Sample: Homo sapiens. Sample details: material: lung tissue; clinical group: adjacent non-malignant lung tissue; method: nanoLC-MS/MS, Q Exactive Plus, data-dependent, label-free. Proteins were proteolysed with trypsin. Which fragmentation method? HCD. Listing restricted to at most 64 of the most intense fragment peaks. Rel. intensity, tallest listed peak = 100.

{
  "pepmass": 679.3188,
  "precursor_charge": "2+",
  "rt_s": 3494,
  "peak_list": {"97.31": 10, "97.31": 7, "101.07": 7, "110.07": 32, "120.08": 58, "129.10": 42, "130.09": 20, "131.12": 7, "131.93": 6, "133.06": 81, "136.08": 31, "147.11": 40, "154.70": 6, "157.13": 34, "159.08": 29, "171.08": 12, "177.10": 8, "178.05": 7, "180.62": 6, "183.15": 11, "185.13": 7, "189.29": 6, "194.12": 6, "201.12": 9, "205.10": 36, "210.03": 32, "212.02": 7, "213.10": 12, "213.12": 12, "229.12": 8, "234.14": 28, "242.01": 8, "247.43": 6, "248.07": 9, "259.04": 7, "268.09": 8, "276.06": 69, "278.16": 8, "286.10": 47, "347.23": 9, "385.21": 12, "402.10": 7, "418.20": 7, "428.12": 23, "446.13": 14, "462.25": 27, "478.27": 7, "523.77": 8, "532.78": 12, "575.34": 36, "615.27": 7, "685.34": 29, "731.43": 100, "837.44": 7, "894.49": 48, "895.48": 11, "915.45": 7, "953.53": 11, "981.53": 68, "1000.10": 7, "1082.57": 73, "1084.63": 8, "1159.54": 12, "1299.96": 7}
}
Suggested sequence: N[+0.9840]C[+57.0215]TSYGVLDISK [99%]
PTMs: deamidation on N1 and carbamidomethylation on C2 | Elemental formula: C57H92N14O22S | Calculated monoisotopic mass: 1356.6231 Da | Intensity explained: 50%
Ions assigned: y1 147.11 | y2 234.14 | y3 347.23 | y4 462.25 | y5 575.34 | y7 731.43 | y8 894.49 | y9 981.53 | y10 1082.57 | b2 276.06 | y1-H2O 129.10 | y1-NH3 130.09 | y10-H2O^2 532.78 | b2-NH3 259.04 | b4-H2O 446.13 | a2 248.07 | int. IS 201.12 | int. LD 229.12 | int. GVLD 385.21 | Y immonium 136.08